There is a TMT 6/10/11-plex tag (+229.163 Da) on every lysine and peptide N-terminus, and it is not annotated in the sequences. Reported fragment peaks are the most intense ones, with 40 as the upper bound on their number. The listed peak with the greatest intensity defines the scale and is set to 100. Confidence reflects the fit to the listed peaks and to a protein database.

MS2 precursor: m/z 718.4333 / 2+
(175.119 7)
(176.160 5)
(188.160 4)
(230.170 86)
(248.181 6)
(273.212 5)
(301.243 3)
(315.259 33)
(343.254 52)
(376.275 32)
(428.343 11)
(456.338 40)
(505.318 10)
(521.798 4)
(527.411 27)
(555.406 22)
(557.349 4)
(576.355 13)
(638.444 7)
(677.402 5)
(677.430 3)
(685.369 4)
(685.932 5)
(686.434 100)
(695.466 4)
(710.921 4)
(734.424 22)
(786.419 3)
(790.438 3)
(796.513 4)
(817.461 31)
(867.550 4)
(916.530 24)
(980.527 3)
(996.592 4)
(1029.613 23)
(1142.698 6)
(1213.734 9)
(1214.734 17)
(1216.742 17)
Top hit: IIVM[+15.9949]GTAEK
Probability: 0.99
Elemental formula: C58[13C]8H116N12[15N]2O18S
Precursor mass error: -0.1 ppm
Intensity explained: 84%
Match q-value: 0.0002
Species: Drosophila melanogaster
Labelled peaks:
| m/z | ion |
|---|---|
| 230.17 | tag ion |
| 315.26 | a1 |
| 343.25 | b1 |
| 376.28 | y1 |
| 428.34 | a2 |
| 456.34 | b2 |
| 505.32 | y2 |
| 527.41 | a3 |
| 555.41 | b3 |
| 576.36 | y3 |
| 638.44 | b4-CH4SO |
| 677.40 | y4 |
| 686.43 | p-CH4SO^2 |
| 695.47 | b5-CH4SO |
| 734.42 | y5 |
| 796.51 | b6-CH4SO |
| 817.46 | y6-CH4SO |
| 867.55 | b7-CH4SO |
| 916.53 | y7-CH4SO |
| 980.53 | y7 |
| 996.59 | b8-CH4SO |
| 1029.61 | y8-CH4SO |

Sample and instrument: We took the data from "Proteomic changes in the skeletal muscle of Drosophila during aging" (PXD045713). The origin of the sample is Drosophila melanogaster. The peptides come from proteins digested with trypsin. The instrument was Orbitrap Fusion, and the fragmentation method was HCD.